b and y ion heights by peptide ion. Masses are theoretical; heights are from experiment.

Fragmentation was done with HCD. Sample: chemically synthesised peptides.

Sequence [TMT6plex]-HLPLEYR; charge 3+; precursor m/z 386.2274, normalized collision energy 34
{175.119, 10} = y1; {184.118, 10} = b1^2+; {240.660, 3} = b2^2+; {289.187, 3} = b3^2+; {338.182, 32} = y2; {339.184, 26} = y5^2+; {367.229, 100} = b1; {467.225, 24} = y3
{480.313, 30} = b2; {580.309, 27} = y4; {677.362, 23} = y5

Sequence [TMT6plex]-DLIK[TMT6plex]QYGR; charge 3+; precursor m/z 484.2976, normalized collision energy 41
{175.119, 52} = y1; {232.140, 15} = y2; {345.197, 89} = b1; {395.204, 23} = y3; {440.764, 10} = y5^2+; {458.281, 100} = b2; {464.815, 89} = b4^2+; {497.306, 15} = y6^2+
{523.262, 22} = y4; {528.845, 40} = b5^2+; {553.848, 49} = y7^2+; {571.365, 52} = b3; {610.376, 11} = b6^2+; {638.887, 40} = b7^2+; {880.520, 10} = y5

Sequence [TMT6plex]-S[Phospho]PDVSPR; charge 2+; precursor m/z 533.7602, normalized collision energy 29
{175.119, 14} = y1; {272.172, 25} = y2; {359.204, 29} = y3; {397.169, 81} = b1; {458.272, 100} = y4; {609.248, 70} = b3; {670.352, 73} = y6; {708.317, 19} = b4
{795.349, 10} = b5

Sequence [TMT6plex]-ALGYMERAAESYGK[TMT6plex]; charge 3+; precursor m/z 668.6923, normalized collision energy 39
{301.207, 100} = b1; {376.276, 92} = y1; {414.291, 44} = b2; {433.297, 92} = y2; {471.313, 45} = b3; {525.784, 33} = b7^2+; {555.809, 47} = y8^2+; {596.361, 53} = y3
{634.376, 87} = b4; {661.342, 37} = b10^2+; {683.393, 96} = y4; {765.417, 61} = b5; {795.893, 40} = y12^2+; {812.435, 38} = y5; {852.435, 40} = y13^2+; {883.472, 37} = y6
{894.459, 39} = b6; {954.509, 43} = y7

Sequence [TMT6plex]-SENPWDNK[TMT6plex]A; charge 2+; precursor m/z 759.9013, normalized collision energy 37
{317.202, 32} = b1; {446.245, 71} = b2; {447.313, 22} = y2; {480.261, 5} = y6^2+; {560.288, 84} = b3; {561.356, 100} = y3; {657.341, 11} = b4; {676.383, 32} = y4
{843.420, 11} = b5; {862.462, 12} = y5; {958.447, 68} = b6; {959.515, 85} = y6; {1072.490, 10} = b7; {1073.558, 17} = y7; {1202.600, 6} = y8

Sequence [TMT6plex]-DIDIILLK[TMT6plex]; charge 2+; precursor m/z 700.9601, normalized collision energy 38
{345.197, 47} = b1; {376.276, 58} = y1; {458.281, 100} = b2; {489.360, 31} = y2; {573.308, 76} = b3; {602.444, 30} = y3; {686.392, 34} = b4; {715.528, 15} = y4
{799.476, 26} = b5; {828.612, 13} = y5; {912.560, 13} = b6; {943.639, 5} = y6; {1025.644, 3} = b7

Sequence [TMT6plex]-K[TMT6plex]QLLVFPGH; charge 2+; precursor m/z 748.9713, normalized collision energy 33
{156.077, 81} = y1; {213.098, 24} = y2; {310.151, 100} = y3; {457.219, 25} = y4; {471.331, 47} = b4^2+; {520.865, 68} = b5^2+; {556.288, 2} = y5; {587.428, 9} = b1
{594.399, 49} = b6^2+; {642.926, 2} = b7^2+; {671.437, 10} = b8^2+; {715.487, 9} = b2; {828.571, 17} = b3; {941.655, 35} = b4; {1040.723, 43} = b5; {1187.792, 30} = b6
{1341.866, 6} = b8